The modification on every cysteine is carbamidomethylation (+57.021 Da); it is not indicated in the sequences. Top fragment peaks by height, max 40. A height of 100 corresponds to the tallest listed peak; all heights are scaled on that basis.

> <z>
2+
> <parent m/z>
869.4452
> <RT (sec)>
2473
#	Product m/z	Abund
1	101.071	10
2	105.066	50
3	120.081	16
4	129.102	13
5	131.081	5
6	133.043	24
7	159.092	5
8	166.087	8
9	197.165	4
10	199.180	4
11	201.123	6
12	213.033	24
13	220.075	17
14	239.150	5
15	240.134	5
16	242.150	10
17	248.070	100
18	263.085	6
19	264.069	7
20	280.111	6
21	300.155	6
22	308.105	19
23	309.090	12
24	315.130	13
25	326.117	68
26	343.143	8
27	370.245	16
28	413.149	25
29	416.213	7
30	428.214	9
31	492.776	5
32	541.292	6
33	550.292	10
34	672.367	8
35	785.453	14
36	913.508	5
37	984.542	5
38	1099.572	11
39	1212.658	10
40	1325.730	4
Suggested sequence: KQISSQIQADLISCF, firm, 99%
Modified residues: only the fixed ones; Formula: C75H124N20O25S; Explained intensity: 52%; Cleavages seen: 10 of 14; Observed mass: 1736.876 Da; Stretches of unproven order: K1-I3, S4-Q6
Fragment assignments: 101.071 immonium Q, 120.081 immonium F, 133.043 immonium C(cam), 166.087 y1, 239.150 b2-H2O, 240.134 b2-NH3, 300.155 ADL internal, 308.105 y2-H2O, 315.130 QAD internal, 326.117 y2, 370.245 b3, 413.149 y3, 416.213 QISS internal, 428.214 IQAD internal, 492.776 b9++, 550.292 b10++, 672.367 b6, 785.453 b7, 913.508 b8, 984.542 b9, 1099.572 b10, 1212.658 b11, 1325.730 b12

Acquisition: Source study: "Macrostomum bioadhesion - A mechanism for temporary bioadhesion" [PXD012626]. The sample was obtained from Macrostomum lignano. Sample details: strain: DV1; material: adhesive footprints. Protease: chymotrypsin. Run on Q Exactive, fragmented with HCD.